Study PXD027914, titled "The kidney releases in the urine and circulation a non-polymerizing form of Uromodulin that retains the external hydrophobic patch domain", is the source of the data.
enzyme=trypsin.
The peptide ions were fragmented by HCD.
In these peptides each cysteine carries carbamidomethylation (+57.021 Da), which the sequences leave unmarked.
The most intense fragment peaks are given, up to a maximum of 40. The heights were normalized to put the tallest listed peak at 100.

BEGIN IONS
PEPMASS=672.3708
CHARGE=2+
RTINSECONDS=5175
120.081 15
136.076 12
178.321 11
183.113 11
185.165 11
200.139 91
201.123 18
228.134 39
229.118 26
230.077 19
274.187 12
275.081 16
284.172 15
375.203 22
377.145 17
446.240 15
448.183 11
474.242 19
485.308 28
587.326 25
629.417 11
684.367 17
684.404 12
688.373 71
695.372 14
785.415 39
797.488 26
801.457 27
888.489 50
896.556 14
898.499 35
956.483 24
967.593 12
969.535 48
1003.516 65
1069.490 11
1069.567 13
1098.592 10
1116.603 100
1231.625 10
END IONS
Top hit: NIFALTSALEHK (very strong)
Modified residues: none
Chemical formula: C61H98N16O18
Calculated mass: 1342.7245 Da
Backbone bonds with an ion: 6 of 11
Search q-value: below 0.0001
Precursor neutral mass: 1342.727 Da
Peak assignments: 120.081 [Imm-F]; 200.139 [a2]; 228.134 [b2]; 284.172 [y2]; 375.203 [b3]; 446.240 [b4]; 684.367 [y6]; 785.415 [y7]; 898.499 [y8]; 969.535 [y9]; 1098.592 [y10-H2O]; 1116.603 [y10]
Likely co-fragmented peptide: LDIDSLTINNAR (2+, m/z 672.86): 229.118 [b2]; 474.242 [y4]; 587.326 [y5]; 688.373 [y6]; 801.457 [y7]; 888.489 [y8]; 1003.516 [y9]; 1231.625 [y11]